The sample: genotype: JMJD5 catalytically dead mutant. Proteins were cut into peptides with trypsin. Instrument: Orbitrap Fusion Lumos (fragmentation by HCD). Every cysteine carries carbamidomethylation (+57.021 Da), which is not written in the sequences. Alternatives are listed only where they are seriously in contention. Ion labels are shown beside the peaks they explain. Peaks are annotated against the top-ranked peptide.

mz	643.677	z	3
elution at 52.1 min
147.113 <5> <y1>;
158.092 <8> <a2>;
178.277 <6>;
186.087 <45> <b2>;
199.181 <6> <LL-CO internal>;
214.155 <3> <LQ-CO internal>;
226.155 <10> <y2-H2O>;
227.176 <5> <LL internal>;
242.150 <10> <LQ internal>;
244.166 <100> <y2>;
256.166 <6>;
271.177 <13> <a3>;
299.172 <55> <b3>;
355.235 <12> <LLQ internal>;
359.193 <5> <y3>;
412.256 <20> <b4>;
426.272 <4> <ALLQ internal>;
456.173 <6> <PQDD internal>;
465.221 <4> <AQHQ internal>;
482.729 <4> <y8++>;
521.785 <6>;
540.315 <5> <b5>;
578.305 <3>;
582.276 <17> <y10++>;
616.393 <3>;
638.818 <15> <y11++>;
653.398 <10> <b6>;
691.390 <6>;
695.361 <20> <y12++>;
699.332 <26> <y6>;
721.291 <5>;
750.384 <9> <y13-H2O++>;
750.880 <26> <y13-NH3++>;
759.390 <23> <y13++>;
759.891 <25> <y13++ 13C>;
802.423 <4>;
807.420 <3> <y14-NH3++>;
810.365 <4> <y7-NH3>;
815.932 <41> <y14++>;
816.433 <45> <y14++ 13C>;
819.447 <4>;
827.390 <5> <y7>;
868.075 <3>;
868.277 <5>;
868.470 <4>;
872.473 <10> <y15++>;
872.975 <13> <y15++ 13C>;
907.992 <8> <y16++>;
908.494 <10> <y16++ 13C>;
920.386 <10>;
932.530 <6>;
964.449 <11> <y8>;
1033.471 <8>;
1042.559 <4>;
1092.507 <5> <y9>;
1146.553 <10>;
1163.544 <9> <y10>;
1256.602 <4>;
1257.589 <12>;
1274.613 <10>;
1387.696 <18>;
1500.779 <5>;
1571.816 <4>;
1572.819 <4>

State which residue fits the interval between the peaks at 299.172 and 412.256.
gap=113.084; residue=leucine or isoleucine (L/I); residue mass=113.084

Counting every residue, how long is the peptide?
It contains 17 residues.

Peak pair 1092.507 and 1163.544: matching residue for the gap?
Gap 71.037: alanine (A), residue mass 71.037.

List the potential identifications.
[Carbamyl]-AALLQLLAQHQPQDDPK
Match probability: 0.90

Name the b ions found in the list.
b2, b3, b4, b5 and b6.